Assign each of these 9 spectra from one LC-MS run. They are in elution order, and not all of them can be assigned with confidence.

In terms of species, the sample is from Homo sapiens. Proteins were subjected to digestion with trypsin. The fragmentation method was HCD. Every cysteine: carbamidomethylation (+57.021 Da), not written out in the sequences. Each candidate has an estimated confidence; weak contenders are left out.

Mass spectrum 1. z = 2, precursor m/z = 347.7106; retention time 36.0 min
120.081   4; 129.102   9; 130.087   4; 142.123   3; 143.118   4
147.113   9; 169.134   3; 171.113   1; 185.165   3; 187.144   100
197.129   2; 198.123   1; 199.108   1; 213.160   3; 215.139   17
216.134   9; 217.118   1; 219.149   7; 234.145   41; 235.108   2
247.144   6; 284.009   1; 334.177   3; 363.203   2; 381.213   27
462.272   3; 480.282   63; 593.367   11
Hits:
1. TLVFSK	0.99
Fragment ions:
mz,ion
120.081,immonium F
129.102,y1-H2O
130.087,y1-NH3
147.113,y1
185.165,int(LV-CO)
187.144,a2
197.129,b2-H2O
213.160,int(LV)
215.139,b2
216.134,y2-H2O
217.118,y2-NH3
219.149,int(VF-CO)
234.145,y2
235.108,int(FS)
247.144,int(VF)
334.177,int(VFS)
363.203,y3-H2O
381.213,y3
462.272,y4-H2O
480.282,y4
593.367,y5

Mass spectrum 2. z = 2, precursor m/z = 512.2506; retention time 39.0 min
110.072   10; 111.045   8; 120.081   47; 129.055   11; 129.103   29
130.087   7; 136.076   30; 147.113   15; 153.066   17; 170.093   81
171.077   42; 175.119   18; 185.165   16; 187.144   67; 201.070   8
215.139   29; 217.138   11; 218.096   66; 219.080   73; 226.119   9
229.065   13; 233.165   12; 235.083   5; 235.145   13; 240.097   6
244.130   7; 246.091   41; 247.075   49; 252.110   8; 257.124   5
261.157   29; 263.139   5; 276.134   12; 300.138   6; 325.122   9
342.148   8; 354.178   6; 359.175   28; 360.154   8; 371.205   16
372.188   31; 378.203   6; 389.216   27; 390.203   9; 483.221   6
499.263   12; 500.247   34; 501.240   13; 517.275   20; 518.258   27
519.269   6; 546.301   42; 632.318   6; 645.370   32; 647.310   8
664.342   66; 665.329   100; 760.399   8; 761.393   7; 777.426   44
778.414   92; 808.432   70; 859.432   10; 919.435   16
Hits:
1. NMLFQ[+0.9840]QNK	0.55
2. N[+0.9840]MLFQQNK	0.40
Fragment ions, taking the likeliest candidate:
mz,ion
120.081,immonium F
129.103,y1-H2O
130.087,y1-NH3
147.113,y1
218.096,a2
229.065,b2-NH3
244.130,y2-NH3
246.091,b2
261.157,y2
342.148,b3-NH3
359.175,b3
371.205,y3-H2O
372.188,y3-NH3
389.216,y3
390.203,int(LFQ[+0.9840])
500.247,y4-H2O
518.258,y4
665.329,y5
761.393,y6-NH3
778.414,y6

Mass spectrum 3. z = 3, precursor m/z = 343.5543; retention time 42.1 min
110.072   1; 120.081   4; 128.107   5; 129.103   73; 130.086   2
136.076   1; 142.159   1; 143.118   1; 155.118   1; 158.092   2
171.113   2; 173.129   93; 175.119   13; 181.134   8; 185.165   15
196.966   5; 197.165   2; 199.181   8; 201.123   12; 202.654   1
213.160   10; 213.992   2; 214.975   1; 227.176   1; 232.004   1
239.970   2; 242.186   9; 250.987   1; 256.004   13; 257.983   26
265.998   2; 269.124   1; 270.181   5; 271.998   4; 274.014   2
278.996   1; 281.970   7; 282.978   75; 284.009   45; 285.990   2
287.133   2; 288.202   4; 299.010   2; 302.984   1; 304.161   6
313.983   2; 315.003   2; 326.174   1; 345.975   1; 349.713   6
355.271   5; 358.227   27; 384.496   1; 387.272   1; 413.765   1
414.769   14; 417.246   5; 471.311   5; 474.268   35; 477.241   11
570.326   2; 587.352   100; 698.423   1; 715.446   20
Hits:
1. SLIKLGLER	0.99
Fragment ions:
mz,ion
143.118,int(LG-CO)
158.092,y1-NH3
171.113,int(LG)
173.129,a2
175.119,y1
199.181,int(LI-CO)
201.123,b2
227.176,int(LI)
242.186,int(IK)
287.133,y2-NH3
304.161,y2
349.713,y6-NH3++
355.271,int(LIK)
358.227,y6++
414.769,y7++
417.246,y3
471.311,y8++
474.268,y4
570.326,y5-NH3
587.352,y5
698.423,y6-NH3
715.446,y6

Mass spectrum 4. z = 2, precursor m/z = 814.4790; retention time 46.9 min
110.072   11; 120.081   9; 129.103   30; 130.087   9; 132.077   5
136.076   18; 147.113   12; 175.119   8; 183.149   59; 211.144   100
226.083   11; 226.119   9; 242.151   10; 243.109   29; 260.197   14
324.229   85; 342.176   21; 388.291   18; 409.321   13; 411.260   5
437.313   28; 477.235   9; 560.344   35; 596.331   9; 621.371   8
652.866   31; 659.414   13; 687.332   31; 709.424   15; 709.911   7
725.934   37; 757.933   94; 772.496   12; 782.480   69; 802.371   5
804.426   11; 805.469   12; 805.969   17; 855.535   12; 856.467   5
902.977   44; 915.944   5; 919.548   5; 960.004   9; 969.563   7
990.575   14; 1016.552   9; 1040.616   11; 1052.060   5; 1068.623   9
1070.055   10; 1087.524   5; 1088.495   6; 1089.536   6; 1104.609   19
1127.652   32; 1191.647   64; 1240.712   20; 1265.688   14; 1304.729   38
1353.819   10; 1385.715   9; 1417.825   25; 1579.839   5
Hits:
1. IPIISNAM[+15.9949]LVGDKLK	0.99
Fragment ions:
mz,ion
129.103,y1-H2O
130.087,y1-NH3
147.113,y1
183.149,a2
211.144,b2
260.197,y2
324.229,b3
388.291,y3
409.321,a4
411.260,int(PIIS)
437.313,b4
560.344,y5
596.331,y11++
621.371,b6-NH3
652.866,y12++
659.414,y6
709.424,b7
725.934,y14-CH4SO++
757.933,y14++
772.496,y7
782.480,p-CH4SO++
805.469,p-H2O++
805.969,p-NH3++
855.535,y8-CH4SO
856.467,b8
969.563,b9
990.575,y9
1040.616,a10
1068.623,b10
1104.609,y10
1127.652,y11-CH4SO
1191.647,y11
1304.729,y12
1353.819,y13-CH4SO
1417.825,y13

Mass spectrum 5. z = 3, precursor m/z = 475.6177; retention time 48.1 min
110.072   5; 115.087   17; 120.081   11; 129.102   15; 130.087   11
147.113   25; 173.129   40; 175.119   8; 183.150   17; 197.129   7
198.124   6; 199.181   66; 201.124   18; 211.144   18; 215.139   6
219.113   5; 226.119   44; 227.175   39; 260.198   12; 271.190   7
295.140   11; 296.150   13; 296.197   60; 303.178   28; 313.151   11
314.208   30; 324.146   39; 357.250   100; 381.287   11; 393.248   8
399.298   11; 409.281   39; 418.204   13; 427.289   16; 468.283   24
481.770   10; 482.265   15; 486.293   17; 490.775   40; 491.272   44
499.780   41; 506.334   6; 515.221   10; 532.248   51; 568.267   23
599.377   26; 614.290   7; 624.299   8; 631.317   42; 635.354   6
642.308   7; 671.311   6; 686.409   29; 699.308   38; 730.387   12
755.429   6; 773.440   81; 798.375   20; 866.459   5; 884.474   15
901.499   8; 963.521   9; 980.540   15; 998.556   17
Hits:
1. ILSIPQSSLEPLK	0.99
Fragment ions:
mz,ion
129.102,y1-H2O
130.087,y1-NH3
147.113,y1
173.129,int(LS-CO)
183.150,int(IP-CO)
198.124,int(PQ-CO)
199.181,a2
201.124,int(LS)
211.144,int(IP)
226.119,int(PQ)
227.175,b2
260.198,y2
295.140,int(PQS-H2O)
296.197,b3-H2O
313.151,int(PQS)
314.208,b3
357.250,y3
399.298,a4
409.281,b4-H2O
427.289,b4
468.283,y4-H2O
486.293,y4
490.775,y9-H2O++
491.272,y9-H2O++ isotope
499.780,y9++
506.334,b5-H2O
599.377,y5
642.308,int(PQSSLE)
686.409,y6
755.429,y7-H2O
773.440,y7
884.474,y8-NH3
901.499,y8
980.540,y9-H2O
998.556,y9

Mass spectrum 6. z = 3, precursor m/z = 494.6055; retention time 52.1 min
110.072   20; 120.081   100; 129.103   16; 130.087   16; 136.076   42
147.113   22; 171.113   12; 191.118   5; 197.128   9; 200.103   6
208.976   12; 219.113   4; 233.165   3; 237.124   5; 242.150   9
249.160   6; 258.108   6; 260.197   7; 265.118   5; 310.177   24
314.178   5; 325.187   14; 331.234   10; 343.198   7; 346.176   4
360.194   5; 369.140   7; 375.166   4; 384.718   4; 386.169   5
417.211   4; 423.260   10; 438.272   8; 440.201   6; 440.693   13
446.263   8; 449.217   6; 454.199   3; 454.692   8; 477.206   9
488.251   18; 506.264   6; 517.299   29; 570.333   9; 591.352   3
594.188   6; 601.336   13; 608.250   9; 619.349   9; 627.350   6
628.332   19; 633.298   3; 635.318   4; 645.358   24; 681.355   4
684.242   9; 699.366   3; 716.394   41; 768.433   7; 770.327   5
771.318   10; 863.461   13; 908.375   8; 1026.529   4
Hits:
1. IGALTYFAQADALK	0.98
Fragment ions:
mz,ion
120.081,immonium F
129.103,y1-H2O
130.087,y1-NH3
136.076,immonium Y
147.113,y1
171.113,b2
191.118,int(FA-CO)
200.103,int(AQ)
219.113,int(FA)
237.124,int(TY-CO)
242.150,b3
258.108,int(ADA)
260.197,y2
265.118,int(TY)
314.178,y6-H2O++
331.234,y3
343.198,int(GALT)
386.169,int(AQAD)
438.272,b5-H2O
446.263,y4
517.299,y5
591.352,a6
601.336,b6-H2O
619.349,b6
627.350,y6-H2O
628.332,y6-NH3
645.358,y6
699.366,y7-NH3
716.394,y7
863.461,y8
1026.529,y9

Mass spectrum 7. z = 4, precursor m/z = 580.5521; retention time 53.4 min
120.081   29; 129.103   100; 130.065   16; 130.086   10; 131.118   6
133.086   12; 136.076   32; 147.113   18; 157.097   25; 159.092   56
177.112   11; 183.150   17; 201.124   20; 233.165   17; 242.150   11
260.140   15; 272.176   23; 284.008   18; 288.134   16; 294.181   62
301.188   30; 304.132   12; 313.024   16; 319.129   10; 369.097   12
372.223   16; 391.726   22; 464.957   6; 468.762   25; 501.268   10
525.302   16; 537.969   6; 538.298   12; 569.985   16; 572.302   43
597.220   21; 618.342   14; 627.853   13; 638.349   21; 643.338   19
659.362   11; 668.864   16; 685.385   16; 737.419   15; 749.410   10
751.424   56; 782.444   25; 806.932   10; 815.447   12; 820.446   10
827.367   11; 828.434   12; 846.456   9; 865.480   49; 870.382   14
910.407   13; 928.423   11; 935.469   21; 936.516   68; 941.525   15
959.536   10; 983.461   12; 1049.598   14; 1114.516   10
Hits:
1. GVM[+15.9949]LSHDNITWIAGAVTKDFK	0.99
Fragment ions:
mz,ion
120.081,immonium F
129.103,a2
130.086,y1-NH3
147.113,y1
157.097,b2
159.092,immonium W
201.124,int(LS)
242.150,int(IAG)
260.140,int(TW-CO)
288.134,int(TW)
294.181,y2
304.132,b3
468.762,y9++
525.302,y10++
618.342,y11++
638.349,y5
668.864,y12++
737.419,y6
865.480,y8
870.382,b8
936.516,y9
983.461,b9
1049.598,y10

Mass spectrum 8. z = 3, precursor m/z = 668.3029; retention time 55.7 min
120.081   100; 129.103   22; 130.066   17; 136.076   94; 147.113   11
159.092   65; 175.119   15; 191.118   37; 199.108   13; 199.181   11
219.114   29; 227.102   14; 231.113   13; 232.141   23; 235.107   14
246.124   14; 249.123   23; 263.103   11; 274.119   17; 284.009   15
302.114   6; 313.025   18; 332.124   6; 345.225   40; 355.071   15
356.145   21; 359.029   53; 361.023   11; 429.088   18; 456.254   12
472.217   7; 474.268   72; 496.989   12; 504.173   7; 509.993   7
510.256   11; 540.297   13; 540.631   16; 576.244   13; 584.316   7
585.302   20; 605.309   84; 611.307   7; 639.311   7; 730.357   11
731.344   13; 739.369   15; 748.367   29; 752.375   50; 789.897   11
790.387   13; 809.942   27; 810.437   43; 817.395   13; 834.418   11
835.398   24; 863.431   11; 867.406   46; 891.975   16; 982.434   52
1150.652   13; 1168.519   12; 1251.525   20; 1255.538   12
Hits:
1. KN[+0.9840]NNLYSWDDFMELGR	0.55
2. KNNN[+0.9840]LYSWDDFMELGR	0.25
3. KNN[+0.9840]NLYSWDDFMELGR	0.20
Fragment ions, taking the likeliest candidate:
mz,ion
120.081,immonium F
136.076,immonium Y
159.092,immonium W
175.119,y1
227.102,b2-NH3
232.141,y2
235.107,int(DF-CO)
246.124,int(SW-CO)
263.103,int(DF)
274.119,int(SW)
302.114,int(WD)
345.225,y3
456.254,y4-H2O
472.217,b4
474.268,y4
504.173,int(SWDD)
576.244,y9-NH3++
585.302,b5
605.309,y5
730.357,b6-H2O
731.344,b6-NH3
748.367,b6
752.375,y6
817.395,b7-H2O
835.398,b7
867.406,y7
982.434,y8
1168.519,y9
1251.525,b10
1255.538,y10

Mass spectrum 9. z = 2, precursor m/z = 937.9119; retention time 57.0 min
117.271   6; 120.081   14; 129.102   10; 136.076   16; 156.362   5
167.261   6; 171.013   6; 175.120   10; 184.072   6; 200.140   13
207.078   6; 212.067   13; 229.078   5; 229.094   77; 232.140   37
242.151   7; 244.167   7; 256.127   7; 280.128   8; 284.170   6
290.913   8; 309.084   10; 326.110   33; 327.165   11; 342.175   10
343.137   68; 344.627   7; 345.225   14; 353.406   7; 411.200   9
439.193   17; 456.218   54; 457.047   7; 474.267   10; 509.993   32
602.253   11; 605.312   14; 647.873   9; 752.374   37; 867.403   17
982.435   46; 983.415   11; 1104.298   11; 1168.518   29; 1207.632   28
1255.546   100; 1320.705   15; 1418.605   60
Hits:
1. NNNLYSWDDFMELGR at M+1	0.90
Fragment ions:
mz,ion
120.081,immonium F
136.076,immonium Y
175.120,y1
212.067,b2-NH3
229.094,b2
232.140,y2
326.110,b3-NH3
342.175,int(NNL)
343.137,b3
345.225,y3
439.193,b4-NH3
456.218,b4
474.267,y4
602.253,b5-NH3
605.312,y5
752.374,y6
867.403,y7
982.435,y8
1168.518,y9
1255.546,y10
1418.605,y11